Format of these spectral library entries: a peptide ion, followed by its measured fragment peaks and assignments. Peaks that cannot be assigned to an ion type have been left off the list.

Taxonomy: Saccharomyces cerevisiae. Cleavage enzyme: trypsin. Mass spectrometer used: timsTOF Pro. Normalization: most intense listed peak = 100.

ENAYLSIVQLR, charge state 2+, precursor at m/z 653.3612
* [226.081,10] = b2-H2O
* [244.090,4] = b2
* [288.201,3] = y2
* [297.115,5] = b3-H2O
* [315.129,20] = b3
* [349.150,2] = int NAY
* [399.236,3] = y3-NH3
* [416.260,16] = y3
* [428.248,2] = int SIVQ
* [450.199,10] = a4
* [460.182,11] = b4-H2O
* [478.188,10] = b4
* [515.329,41] = y4
* [563.280,4] = a5
* [591.276,8] = b5
* [628.411,31] = y5
* [660.299,5] = b6-H2O
* [678.308,4] = b6
* [698.416,3] = y6-NH3
* [715.443,100] = y6
* [828.525,61] = y7
* [973.578,4] = y8-H2O
* [991.587,14] = y8
* [1062.629,7] = y9
* [1305.711,9] = prec
Probability correct: 0.99

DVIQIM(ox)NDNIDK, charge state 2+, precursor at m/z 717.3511
* [215.101,7] = b2
* [242.152,11] = int IQ
* [262.141,10] = y2
* [328.188,26] = b3
* [456.243,52] = b4
* [502.268,4] = int IQIM(ox)
* [553.761,22] = y9++
* [554.260,23] = y9++ iso1
* [569.330,9] = b5
* [604.291,11] = y5
* [700.320,12] = y6-H2O
* [865.373,58] = y7
* [978.457,36] = y8
* [1042.511,4] = y9-CH4SO
* [1088.499,34] = y9-H2O
* [1106.516,7] = y9
* [1202.566,27] = y10-NH3
* [1219.597,100] = y10
Probability correct: 0.99